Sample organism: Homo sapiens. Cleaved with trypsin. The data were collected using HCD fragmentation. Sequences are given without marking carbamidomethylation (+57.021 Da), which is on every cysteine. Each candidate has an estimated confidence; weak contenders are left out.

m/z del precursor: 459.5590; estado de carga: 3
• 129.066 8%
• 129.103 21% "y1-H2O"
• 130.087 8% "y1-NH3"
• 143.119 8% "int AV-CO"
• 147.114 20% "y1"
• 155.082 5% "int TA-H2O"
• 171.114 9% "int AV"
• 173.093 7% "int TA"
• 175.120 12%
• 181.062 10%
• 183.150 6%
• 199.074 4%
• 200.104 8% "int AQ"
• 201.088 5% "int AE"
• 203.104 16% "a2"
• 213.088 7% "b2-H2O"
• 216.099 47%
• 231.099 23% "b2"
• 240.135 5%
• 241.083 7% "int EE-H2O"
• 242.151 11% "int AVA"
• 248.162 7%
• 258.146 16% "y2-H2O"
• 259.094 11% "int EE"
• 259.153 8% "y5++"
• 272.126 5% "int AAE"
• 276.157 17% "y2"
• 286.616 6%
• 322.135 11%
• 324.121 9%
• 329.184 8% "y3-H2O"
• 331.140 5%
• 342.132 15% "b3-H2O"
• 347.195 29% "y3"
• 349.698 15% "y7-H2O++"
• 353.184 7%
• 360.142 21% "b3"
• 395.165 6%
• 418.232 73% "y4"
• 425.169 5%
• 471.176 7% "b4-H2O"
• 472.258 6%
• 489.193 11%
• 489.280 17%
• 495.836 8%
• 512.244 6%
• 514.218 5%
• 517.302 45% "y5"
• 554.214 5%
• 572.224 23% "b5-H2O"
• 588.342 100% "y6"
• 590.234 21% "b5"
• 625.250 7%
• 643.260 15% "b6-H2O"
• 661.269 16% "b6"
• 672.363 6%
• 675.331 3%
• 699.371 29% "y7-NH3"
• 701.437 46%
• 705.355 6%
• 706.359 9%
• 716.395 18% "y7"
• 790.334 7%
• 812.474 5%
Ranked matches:
#1 TEEETAQAVAAEK	99%
Share of listed intensity explained: 69%
Cleavages seen: 10 of 12
From protein: PiggyBac transposable element-derived protein 1 (PGBD1, Q96JS3)
Residues: 219-231